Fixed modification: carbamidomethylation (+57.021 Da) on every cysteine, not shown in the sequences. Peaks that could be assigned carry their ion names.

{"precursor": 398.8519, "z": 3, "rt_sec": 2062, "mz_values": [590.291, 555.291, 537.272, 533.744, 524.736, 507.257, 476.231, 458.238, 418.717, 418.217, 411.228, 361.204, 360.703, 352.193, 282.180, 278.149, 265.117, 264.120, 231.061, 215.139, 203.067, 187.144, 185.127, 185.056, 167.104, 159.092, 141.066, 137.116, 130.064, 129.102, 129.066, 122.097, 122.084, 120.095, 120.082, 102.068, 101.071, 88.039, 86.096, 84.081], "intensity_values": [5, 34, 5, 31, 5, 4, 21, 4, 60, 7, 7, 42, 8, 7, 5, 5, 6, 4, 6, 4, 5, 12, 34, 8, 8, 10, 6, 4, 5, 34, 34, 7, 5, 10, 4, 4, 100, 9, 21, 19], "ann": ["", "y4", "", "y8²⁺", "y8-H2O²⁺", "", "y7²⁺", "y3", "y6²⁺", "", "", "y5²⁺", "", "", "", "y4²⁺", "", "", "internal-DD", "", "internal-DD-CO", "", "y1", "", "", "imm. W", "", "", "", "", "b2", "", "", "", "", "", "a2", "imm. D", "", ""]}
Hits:
1. GADDDR(+10)PSWR(+10) - firm
Modified residues: a heavy SILAC label on R6 and a heavy SILAC label on R10; Molecular formula: C36[13C]12H71N9[15N]8O18; Theoretical neutral mass: 1193.5328 Da; Mass error: +0.9 ppm; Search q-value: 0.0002; Residues whose order the peaks leave open: G1-A2, S8-W9

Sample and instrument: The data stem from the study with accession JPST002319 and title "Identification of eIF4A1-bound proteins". The biological source of the sample is Homo sapiens. The study identifies proteins bound to the translation initiation factor eIF4A1 in HEK293 cells. Lysates from unlabelled naive cells and heavy-labelled cells expressing SBP-tagged eIF4A1 were subjected to streptavidin pulldown and pooled for a single SILAC LC-MS/MS analysis. Sample details: strain: HEK293; material: cells; extract: streptavidin pulldown; silac mix: light naive cells vs heavy SBP-tagged eIF4A1-expressing cells. Enzyme used for proteolysis: trypsin. Instrument: Q Exactive.